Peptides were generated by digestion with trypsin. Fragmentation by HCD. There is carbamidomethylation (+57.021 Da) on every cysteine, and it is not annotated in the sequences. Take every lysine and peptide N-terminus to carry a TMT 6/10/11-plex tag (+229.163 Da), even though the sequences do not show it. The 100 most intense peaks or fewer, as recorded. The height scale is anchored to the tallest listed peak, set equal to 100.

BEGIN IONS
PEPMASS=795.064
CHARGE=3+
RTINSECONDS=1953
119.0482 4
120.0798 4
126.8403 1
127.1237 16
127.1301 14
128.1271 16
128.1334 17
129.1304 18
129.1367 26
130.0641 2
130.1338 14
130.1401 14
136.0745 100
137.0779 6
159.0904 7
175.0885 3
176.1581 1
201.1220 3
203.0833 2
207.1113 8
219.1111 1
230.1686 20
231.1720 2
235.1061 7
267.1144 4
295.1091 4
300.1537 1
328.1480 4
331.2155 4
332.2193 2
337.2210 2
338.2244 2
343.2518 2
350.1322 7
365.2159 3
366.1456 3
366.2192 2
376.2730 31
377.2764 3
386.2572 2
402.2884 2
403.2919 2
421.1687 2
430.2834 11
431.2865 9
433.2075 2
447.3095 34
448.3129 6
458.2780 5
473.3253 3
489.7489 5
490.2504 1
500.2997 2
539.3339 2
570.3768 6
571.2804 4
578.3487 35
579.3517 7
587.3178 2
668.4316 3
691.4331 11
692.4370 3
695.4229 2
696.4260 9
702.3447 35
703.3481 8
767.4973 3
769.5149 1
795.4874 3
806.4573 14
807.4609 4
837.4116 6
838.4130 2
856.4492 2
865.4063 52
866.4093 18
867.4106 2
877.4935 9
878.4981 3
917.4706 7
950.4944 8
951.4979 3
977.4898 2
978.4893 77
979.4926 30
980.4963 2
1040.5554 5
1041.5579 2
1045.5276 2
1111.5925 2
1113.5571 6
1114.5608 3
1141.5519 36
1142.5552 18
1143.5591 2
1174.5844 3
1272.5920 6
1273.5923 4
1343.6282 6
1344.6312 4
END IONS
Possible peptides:
- LDEDYLYMAYADIMAK (prob. 99%)
Modifications: only the fixed ones; Calculated mass: 2382.1893 Da; Backbone bonds with an ion: 15 of 15; Neutral mass: 2382.170 Da; Order taken from the database: none
Peak identities: 127.1237 reporter ion, 127.1301 reporter ion, 128.1271 reporter ion, 128.1334 reporter ion, 129.1304 reporter ion, 129.1367 reporter ion, 130.1338 reporter ion, 130.1401 reporter ion, 136.0745 imm(Y), 137.0779 imm(Y) isotope, 175.0885 MA-CO internal, 203.0833 MA internal, 207.1113 AY-CO internal, 230.1686 intact tag, 231.1720 intact tag isotope, 235.1061 AY internal, 267.1144 YM-CO internal, 295.1091 YM internal, 300.1537 ADI internal, 343.2518 b_1, 350.1322 YAD internal, 366.1456 YMA internal, 376.2730 y_1, 377.2764 y_1 isotope, 421.1687 AYAD internal, 430.2834 a_2, 447.3095 y_2, 448.3129 y_2 isotope, 458.2780 b_2, 578.3487 y_3, 579.3517 y_3 isotope, 587.3178 b_3, 691.4331 y_4, 692.4370 y_4 isotope, 702.3447 b_4, 703.3481 b_4 isotope, 806.4573 y_5, 807.4609 y_5 isotope, 837.4116 a_5, 838.4130 a_5 isotope, 865.4063 b_5, 866.4093 b_5 isotope, 867.4106 b_5 2nd isotope, 877.4935 y_6, 878.4981 y_6 isotope, 950.4944 a_6, 951.4979 a_6 isotope, 978.4893 b_6, 979.4926 b_6 isotope, 980.4963 b_6 2nd isotope, 1040.5554 y_7, 1041.5579 y_7 isotope, 1111.5925 y_8, 1113.5571 a_7, 1114.5608 a_7 isotope, 1141.5519 b_7, 1142.5552 b_7 isotope, 1143.5591 b_7 2nd isotope, 1272.5920 b_8, 1273.5923 b_8 isotope, 1343.6282 b_9, 1344.6312 b_9 isotope